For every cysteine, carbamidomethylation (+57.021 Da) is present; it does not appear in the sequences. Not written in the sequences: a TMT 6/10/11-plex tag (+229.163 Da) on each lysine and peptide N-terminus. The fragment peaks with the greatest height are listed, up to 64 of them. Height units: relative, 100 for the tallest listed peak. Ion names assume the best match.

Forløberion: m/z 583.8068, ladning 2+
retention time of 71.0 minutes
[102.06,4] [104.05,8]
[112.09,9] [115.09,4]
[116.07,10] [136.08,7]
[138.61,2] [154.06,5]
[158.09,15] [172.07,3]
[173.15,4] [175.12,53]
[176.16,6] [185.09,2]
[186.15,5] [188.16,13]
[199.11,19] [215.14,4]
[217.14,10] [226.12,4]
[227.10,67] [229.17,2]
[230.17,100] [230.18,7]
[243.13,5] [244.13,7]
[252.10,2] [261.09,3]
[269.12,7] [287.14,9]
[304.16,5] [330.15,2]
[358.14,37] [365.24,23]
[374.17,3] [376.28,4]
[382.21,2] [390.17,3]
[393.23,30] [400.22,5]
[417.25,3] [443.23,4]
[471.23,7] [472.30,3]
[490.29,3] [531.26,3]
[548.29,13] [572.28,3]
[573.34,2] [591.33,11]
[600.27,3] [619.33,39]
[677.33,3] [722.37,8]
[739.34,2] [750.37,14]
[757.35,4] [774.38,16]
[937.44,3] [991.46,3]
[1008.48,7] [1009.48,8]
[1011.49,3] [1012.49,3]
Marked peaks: 230.17 = tag ion, 175.12 = y1, 619.33 = b3, 358.14 = internal PEM, 393.23 = b1, 365.24 = a1, 774.38 = y6, 158.09 = y1-NH3, 750.37 = b4, 548.29 = y4, 591.33 = a3, 287.14 = y2-NH3, 112.09 = immonium R-NH3, 722.37 = a4, 104.05 = immonium M, 471.23 = internal PEML, 136.08 = immonium Y, 304.16 = y2, 400.22 = y3-NH3, 757.35 = y6-NH3, 102.06 = immonium E, 417.25 = y3, 677.33 = y5, 374.17 = internal EML, 600.27 = internal PEMLE, 531.26 = y4-NH3, 490.29 = b2
Proposed peptides: {"YPEMLER": 0.99}
Calculated monoisotopic mass: 1165.6004 Da | Mass error: -1.2 ppm | Explained intensity: 64% | From protein: Smallminded, isoform A (smid, Q9VS62) | Species: Drosophila melanogaster | Observed mass: 1165.599 Da | Stretches of unproven order: none

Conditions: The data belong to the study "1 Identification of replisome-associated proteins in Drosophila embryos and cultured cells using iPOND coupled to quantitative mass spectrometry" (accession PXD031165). The sample comes from Drosophila melanogaster. Experimental condition: material: whole embryos; time: 3-5 h after egg laying (post-MZT); extract: iPOND streptavidin pull-down of EdU-labelled nascent chromatin; multiplexed conditions: EdU pulse and thymidine chase replicates. The peptides result from digestion with trypsin. Frag. method: HCD.